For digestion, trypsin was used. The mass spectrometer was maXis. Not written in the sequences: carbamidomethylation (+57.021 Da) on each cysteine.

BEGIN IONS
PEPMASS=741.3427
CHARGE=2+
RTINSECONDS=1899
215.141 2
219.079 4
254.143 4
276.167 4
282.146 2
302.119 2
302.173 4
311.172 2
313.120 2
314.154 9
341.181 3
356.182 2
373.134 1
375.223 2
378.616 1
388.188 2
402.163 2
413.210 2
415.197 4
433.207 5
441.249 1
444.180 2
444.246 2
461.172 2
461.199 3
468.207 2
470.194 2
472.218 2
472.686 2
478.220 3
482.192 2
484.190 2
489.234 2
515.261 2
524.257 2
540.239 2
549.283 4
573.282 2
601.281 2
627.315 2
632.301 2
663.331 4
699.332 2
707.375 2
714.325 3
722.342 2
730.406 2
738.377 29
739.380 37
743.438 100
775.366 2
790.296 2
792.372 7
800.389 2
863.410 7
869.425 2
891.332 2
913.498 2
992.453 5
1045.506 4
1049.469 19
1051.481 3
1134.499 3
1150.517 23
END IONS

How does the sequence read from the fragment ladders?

In neutral form, the 2+ precursor at m/z 741.3427 has a mass of 1480.671 Da.

y-ion ladder, read starting at the C-terminus, from H2O plus a proton (19.018):
y 375.223: +356.205 = residues left unassigned
y 549.283: +174.060 = a gap consistent with S + S
y 663.331: +114.048 = N
y 792.372: +129.041 = E
y 863.410: +71.038 = A
y 992.453: +129.043 = E
y 1049.469: +57.016 = G
y 1150.517: +101.048 = T
From the last y ion to the whole peptide (MH+): 331.16 = residues left unassigned

b ions in order from the N-terminus, measured from a proton (1.007):
b2 219.079: +218.072 = possibly A + M(+15.99), or M + S
b4 433.207: +214.128 = possibly L/I + T

Between the cleavages of b 219.079 and y 1150.517, by the precursor mass: 113.09 = L/I

That gives [gap 218.072]LTGEAEN[gap 174.060][gap 356.205]; these steps do not settle the rest. Mass does not tell L from I, so L stands for either.

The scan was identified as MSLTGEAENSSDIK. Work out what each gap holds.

Gap 218.072 -> MS (218.073)
Gap 174.060 -> SS (174.064)
Gap 356.205 -> DIK (356.206)
Calculated mass 1480.672 Da; observed 1480.671 Da.

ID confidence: 99%
Peak identities: 219.079 (b2); 314.154 (b3-H2O); 375.223 (y3); 402.163 (internal-AENS); 415.197 (b4-H2O); 433.207 (b4); 444.246 (y4-H2O); 472.218 (b5-H2O); 549.283 (y5); 632.301 (y12++); 663.331 (y6); 792.372 (y7); 863.410 (y8); 992.453 (y9); 1049.469 (y10); 1150.517 (y11)